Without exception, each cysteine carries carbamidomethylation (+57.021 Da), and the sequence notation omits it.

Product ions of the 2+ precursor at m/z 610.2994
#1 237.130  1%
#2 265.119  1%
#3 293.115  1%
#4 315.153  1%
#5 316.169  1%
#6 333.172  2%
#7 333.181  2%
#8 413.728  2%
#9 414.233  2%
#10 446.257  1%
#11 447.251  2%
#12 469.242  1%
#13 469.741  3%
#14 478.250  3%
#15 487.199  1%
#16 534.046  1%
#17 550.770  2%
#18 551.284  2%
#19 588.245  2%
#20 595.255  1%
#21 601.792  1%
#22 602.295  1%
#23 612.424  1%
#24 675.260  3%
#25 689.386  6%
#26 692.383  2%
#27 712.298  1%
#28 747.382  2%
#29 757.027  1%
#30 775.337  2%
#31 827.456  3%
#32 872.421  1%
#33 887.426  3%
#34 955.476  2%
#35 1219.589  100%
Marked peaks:
mz,ion
265.119,b2
333.181,y3
413.728,y8(2+)
446.257,y4
469.242,y9-H2O(2+)
469.741,y9-NH3(2+)
478.250,y9(2+)
550.770,y10-H2O(2+)
588.245,b5
601.792,parent-NH3(2+)
602.295,parent-NH3(2+) 13C
689.386,y7
887.426,b8
955.476,y9
Rank 1: TYEHGSVIEGK
How sure: near certain, 99%
PTMs: none
Theoretical neutral mass: 1218.5881 Da
Intensity explained: 19%
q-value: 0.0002
Observed mass: 1218.584 Da
Residues whose order the peaks leave open: T1-Y2, S6-V7, E9-K11

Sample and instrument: Sample conditions: extract: PBS wash with protease inhibitors. Protease for the digest: trypsin. Data were collected on timsTOF Pro.